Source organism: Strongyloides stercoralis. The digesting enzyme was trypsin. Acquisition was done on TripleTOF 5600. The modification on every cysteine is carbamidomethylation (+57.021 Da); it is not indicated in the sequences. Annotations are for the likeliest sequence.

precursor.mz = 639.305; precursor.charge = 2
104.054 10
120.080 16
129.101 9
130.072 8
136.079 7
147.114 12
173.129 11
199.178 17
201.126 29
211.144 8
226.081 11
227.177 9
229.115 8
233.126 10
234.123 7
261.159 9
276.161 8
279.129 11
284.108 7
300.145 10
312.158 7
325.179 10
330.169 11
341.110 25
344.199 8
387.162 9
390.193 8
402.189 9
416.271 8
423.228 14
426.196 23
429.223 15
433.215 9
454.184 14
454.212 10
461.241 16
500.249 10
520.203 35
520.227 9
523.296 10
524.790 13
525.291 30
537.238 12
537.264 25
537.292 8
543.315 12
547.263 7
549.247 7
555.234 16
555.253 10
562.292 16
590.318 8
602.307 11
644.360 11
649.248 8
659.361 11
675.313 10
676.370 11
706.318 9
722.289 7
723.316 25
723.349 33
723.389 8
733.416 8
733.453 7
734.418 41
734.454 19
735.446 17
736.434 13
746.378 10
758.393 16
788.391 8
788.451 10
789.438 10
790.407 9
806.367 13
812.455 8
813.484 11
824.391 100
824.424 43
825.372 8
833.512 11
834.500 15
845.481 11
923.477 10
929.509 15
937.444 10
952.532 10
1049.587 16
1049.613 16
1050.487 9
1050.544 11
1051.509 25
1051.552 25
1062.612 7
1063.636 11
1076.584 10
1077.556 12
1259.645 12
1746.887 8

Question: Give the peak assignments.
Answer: imm(F) at 120.080; y1-18 at 129.101; y1 at 147.114; b2 at 226.081; y2 at 276.161; b3 at 341.110; y3 at 423.228; b5-18 at 537.238; y4 at 537.264; int TWNF at 549.247; b5 at 555.234; y5-17 at 706.318; b6-18 at 723.316; y5 at 723.349; y6-18 at 806.367; y6 at 824.391

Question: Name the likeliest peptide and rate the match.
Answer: [Gln->pyro-Glu]-QNDITWNFEK
Confidence: fairly high